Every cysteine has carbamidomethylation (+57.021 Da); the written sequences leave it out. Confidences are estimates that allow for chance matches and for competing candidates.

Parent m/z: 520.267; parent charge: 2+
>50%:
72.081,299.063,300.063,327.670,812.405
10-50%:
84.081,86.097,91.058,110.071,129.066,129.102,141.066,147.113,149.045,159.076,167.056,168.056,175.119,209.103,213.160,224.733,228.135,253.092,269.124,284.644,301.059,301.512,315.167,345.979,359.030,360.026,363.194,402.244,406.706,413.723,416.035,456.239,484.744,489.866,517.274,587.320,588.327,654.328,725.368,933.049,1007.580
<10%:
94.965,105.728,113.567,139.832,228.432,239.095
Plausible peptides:
1) AGVSAHDINR: very high, 99%
PTMs: none; Formula: C42H70N16O15; Monoisotopic mass: 1038.5207 Da; Matched intensity: 51%; Bonds covered: 8 of 9; Residues whose order the peaks leave open: I8-N9
Assigned peaks: 175.119 y(1); 402.244 y(3); 517.274 y(4); 654.328 y(5); 327.670 y(5) 2+; 725.368 y(6); 363.194 y(6) 2+; 812.405 y(7); 406.706 y(7) 2+; 456.239 y(8) 2+; 484.744 y(9) 2+; 129.066 b(2); 228.135 b(3); 315.167 b(4); 141.066 int SA-H2O; 159.076 int SA; 209.103 int AH; 253.092 int HD; 72.081 imm(V); 86.097 imm(L/I); 110.071 imm(H)

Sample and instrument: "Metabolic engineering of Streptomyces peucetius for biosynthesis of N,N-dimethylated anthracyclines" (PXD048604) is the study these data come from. Material from Streptomyces peucetius subsp. caesius was analysed. The protein sample was treated with trypsin for digestion. Fragmentation was carried out by HCD, with Q Exactive HF as the instrument.